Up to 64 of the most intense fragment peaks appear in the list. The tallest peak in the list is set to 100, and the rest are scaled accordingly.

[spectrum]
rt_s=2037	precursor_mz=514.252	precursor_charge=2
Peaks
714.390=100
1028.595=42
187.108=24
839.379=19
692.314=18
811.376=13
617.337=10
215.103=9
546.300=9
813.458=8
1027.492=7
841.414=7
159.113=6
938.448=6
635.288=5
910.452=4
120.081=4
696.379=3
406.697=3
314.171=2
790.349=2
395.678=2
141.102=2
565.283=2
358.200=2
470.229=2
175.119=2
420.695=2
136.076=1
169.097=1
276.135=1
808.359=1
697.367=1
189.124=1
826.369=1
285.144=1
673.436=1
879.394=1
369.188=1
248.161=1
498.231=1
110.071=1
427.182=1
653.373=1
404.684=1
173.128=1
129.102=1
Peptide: RPDEHGFVA, 99%
Elemental formula: C45H66N14O14
Species: Homo sapiens
Neutral mass: 1026.489 Da
Order taken from the database: R1-D3
Fragment matches:
y2	189.124
b3	369.188
b4	498.231
b5	635.288
b6	692.314
b7	839.379
b8	938.448
a8	910.452
p	1027.492
imm. H	110.071
imm. F	120.081

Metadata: This one is from Homo sapiens. HLA class I immunopeptidomics of primary colorectal tumours was combined with matched RNA-seq. The aim was to find tumour-associated and aberrantly expressed tumour-specific antigens, and to test whether microsatellite-stable tumours are antigen poor compared with microsatellite-unstable ones. Each tumour gave one immunoprecipitation, injected twice. Sample conditions: material: primary tumor tissue (colon); clinical group: colorectal adenocarcinoma; extract: HLA class I peptides (W6/32 immunoprecipitation). The peptides were not produced by a protease digestion step. The measurements were made on Orbitrap Ascend.